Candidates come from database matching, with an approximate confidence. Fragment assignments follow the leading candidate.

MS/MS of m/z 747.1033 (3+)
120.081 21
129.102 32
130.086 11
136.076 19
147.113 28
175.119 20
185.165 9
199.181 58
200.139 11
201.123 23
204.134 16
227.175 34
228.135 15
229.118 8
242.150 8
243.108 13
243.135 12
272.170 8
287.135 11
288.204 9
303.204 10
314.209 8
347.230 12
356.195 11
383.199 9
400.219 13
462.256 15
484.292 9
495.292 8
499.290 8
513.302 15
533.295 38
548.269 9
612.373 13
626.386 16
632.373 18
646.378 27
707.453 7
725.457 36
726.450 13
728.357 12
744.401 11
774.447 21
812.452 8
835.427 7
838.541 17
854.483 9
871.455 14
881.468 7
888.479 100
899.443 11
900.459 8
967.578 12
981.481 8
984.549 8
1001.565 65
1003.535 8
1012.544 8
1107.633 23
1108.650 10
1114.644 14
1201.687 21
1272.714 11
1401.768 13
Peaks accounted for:
147.113: y1 +K
347.230: y3 +SL
462.256: y4 +D
533.295: y5 +A
646.378: y6 +I
774.447: y7 +Q
888.479: y8 +N
1001.565: y9 +I
1114.644: y10 +L
1201.687: y11 +S
1272.714: y12 +A
1401.768: y13 +E
227.175: b2 +LL
314.209: b3 +S
513.302: b5 +AQ
626.386: b6 +I
725.457: b7 +V
838.541: b8 +L
967.578: b9 +E
129.102: y1-H2O
130.086: y1-NH3
871.455: y8-NH3
984.549: y9-NH3
495.292: b5-H2O
707.453: b7-H2O
1107.633: b11-H2O
199.181: a2
200.139: int(IN-CO)
201.123: int(LS)
228.135: int(IN)
242.150: int(QI)
243.108: int(NQ)
243.135: int(LE)
287.135: int(SAQ)
356.195: int(INQ)
400.219: int(LSAQ)
Proposed peptide: LLSAQIVLEASLINQIADSLK (99%)
PTMs: none
Elemental formula: C100H175N25O32
Monoisotopic mass: 2238.2835 Da
Share of listed intensity explained: 72%
Cleavages seen: 17 of 20

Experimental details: Single run from the rat cardiomyoblast cell line H9c2, labelled GA. Sample conditions: strain: H9c2. Digest: trypsin. Fragmentation = HCD.